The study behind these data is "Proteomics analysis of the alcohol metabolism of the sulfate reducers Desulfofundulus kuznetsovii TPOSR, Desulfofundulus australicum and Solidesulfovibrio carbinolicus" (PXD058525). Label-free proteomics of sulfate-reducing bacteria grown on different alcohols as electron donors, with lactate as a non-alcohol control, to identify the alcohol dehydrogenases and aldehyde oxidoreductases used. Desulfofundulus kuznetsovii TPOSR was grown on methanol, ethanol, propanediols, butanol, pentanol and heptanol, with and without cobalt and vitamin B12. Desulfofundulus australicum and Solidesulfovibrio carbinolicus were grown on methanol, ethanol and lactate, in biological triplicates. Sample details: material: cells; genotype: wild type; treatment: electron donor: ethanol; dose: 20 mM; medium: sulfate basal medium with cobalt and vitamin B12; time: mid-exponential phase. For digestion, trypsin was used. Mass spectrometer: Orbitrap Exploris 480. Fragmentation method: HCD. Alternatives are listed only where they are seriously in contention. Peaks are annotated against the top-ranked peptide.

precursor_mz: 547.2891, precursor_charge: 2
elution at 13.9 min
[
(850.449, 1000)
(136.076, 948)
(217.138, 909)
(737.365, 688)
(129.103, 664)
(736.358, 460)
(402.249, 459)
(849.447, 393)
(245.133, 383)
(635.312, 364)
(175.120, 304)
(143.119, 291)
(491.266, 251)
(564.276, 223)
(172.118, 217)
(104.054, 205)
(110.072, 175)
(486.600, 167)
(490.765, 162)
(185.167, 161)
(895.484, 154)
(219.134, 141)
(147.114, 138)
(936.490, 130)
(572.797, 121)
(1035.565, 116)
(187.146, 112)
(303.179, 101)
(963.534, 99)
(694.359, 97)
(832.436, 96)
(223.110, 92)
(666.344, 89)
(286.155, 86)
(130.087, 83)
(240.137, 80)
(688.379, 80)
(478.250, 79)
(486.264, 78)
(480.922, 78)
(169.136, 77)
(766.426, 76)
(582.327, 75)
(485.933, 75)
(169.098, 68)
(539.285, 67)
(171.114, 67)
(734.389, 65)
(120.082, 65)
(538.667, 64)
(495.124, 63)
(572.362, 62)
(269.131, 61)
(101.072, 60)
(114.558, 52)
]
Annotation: 175.120 -> y1+; 303.179 -> y2+; 564.276 -> y5+; 635.312 -> y6+; 736.358 -> y7+; 849.447 -> y8+; 245.133 -> b2+; 286.155 -> y2-NH3+; 217.138 -> a2+; 101.072 -> Imm-Q; 104.054 -> Imm-M
Ranking: {"MILTASSSQR": "confident"}
Mods: none | Monoisotopic mass: 1092.5597 Da | Protein: DUF304 domain-containing protein (C3Y92_09415, A0A4P6HQD0) | Precursor neutral mass: 1092.564 Da | Residues the ladder does not order: M1-I2